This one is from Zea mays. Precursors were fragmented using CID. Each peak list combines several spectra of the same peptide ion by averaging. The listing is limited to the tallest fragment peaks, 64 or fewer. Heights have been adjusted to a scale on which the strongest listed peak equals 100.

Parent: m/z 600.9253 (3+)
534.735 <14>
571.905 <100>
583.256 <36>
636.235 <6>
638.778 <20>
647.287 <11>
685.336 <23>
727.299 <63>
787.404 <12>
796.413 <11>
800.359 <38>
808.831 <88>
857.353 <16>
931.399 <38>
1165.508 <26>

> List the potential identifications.
SPYC[Carbamidomethyl]QPHMDIMHER (99%)

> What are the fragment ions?
y8++ 534.735; y13+++ 571.905; y9++ 583.256; b5+ 636.235; y10-NH3++ 638.778; y10++ 647.287; y5+ 685.336; y11++ 727.299; y6+ 800.359; y12++ 808.831; y13++ 857.353; y7+ 931.399; y9+ 1165.508